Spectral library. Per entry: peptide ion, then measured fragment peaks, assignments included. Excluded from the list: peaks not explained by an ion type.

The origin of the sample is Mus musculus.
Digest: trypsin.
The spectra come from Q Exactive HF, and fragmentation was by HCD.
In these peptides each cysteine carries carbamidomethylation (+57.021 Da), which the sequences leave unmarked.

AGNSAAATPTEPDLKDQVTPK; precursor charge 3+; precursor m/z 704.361
101.071 8 a(2)+
102.055 12 immonium E
129.066 13 b(2)+
129.102 100 y(1)-H2O+
130.086 14 y(1)-NH3+
147.112 30 y(1)+
214.118 5 internal-AAA
225.098 7 b(3)-H2O+
226.118 17 internal-AAT-H2O
226.155 15 y(2)-H2O+
243.108 10 b(3)+
244.129 9 internal-AAT
244.165 62 y(2)+
310.139 14 internal-PTE-H2O
312.129 10 b(4)-H2O+
313.114 10 b(4)-NH3+
315.165 11 internal-AAAT
328.150 15 internal-PTE
330.140 11 b(4)+
345.214 5 y(3)+
383.166 7 b(5)-H2O+
384.150 15 b(5)-NH3+
429.199 7 internal-TPTE
455.187 8 b(6)-NH3+
572.340 8 y(5)+
687.362 7 y(6)+
734.381 8 y(13)++
928.542 8 y(8)+
1140.620 43 y(10)+
1269.653 6 y(11)+
1370.722 7 y(12)+
1467.762 19 y(13)+
Reliability: 99%

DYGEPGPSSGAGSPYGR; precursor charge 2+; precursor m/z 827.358
102.055 6 immonium E
127.086 9 internal-PG-CO
136.076 24 immonium Y
155.081 23 internal-PG
157.097 10 internal-PS-CO
167.081 8 internal-PS-H2O
175.118 25 y(1)+
185.092 21 internal-PS
187.071 13 internal-GE
209.091 6 internal-EP-H2O
216.097 9 internal-SGA
227.102 8 internal-EP
232.139 11 y(2)+
251.102 70 a(2)+
279.097 47 b(2)+
313.150 21 internal-AGSP
336.119 46 b(3)+
339.165 11 internal-PGPS
400.182 13 internal-PSSGA
437.165 8 a(4)+
465.161 11 b(4)+
492.255 39 y(4)+
518.245 13 y(11)++
546.755 8 y(12)++
586.276 10 y(13)-H2O++
595.281 56 y(13)++
636.310 27 y(6)+
707.347 8 y(7)+
764.367 35 y(8)+
851.399 33 y(9)+
938.434 13 y(10)+
1035.483 32 y(11)+
1092.509 27 y(12)+
1189.556 100 y(13)+
Reliability: 99%

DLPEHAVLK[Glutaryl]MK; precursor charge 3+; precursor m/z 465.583
102.055 5 immonium E
110.071 32 immonium H
129.102 34 y(1)-H2O+
130.086 14 y(1)-NH3+
147.113 17 y(1)+
201.123 100 a(2)+
229.118 7 b(2)+
278.153 7 y(2)+
298.176 3 a(3)+
364.160 7 internal-PEH
435.199 9 internal-PEHA
470.767 11 y(7)++
520.279 10 y(3)+
534.267 5 internal-PEHAV
633.363 14 y(4)+
647.350 4 internal-PEHAVL
732.431 10 y(5)+
803.468 17 y(6)+
940.526 8 y(7)+
Reliability: 90%

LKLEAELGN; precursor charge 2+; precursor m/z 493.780
102.055 22 immonium E
116.035 4 y(1)-NH3+
133.061 100 y(1)+
173.055 66 y(2)-NH3+
190.082 38 y(2)+
242.186 17 b(2)+
286.139 6 y(3)-NH3+
303.166 10 y(3)+
314.171 12 internal-LEA
330.129 6 internal-EAE
355.269 7 b(3)+
442.266 4 internal-KLEA
443.213 10 internal-LEAE
466.302 8 b(4)-H2O+
484.312 4 b(4)+
555.350 5 b(5)+
666.384 4 b(6)-H2O+
684.391 18 b(6)+
797.475 7 b(7)+
Reliability: 99%

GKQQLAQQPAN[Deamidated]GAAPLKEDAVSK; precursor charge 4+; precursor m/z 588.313
101.071 30 immonium Q
102.055 5 immonium E
129.102 100 y(1)-H2O+
130.086 11 y(1)-NH3+
147.112 14 y(1)+
169.097 10 b(2)-NH3+
186.124 13 b(2)+
200.102 14 internal-GAA
216.133 6 y(2)-H2O+
234.144 22 y(2)+
244.092 10 internal-AN[Deamidated]G
284.123 6 internal-PAN[Deamidated]
297.155 5 b(3)-NH3+
314.183 4 b(3)+
315.129 5 internal-AN[Deamidated]GA
341.145 6 internal-PAN[Deamidated]G
404.249 7 y(4)+
412.181 5 internal-QPAN[Deamidated]
425.213 6 b(4)-NH3+
442.240 5 b(4)+
483.217 9 internal-PAN[Deamidated]GAA
538.296 5 b(5)-NH3+
555.323 9 b(5)+
593.326 4 y(12)++
609.337 8 b(6)-NH3+
626.360 9 b(6)+
648.319 7 y(6)+
650.838 12 y(13)++
686.356 4 y(14)++
734.885 12 y(15)++
737.392 5 b(7)-NH3+
776.411 6 y(7)+
882.475 6 b(8)+
986.548 27 y(9)+
1057.589 7 y(10)+
1300.676 7 y(13)+
Reliability: 99%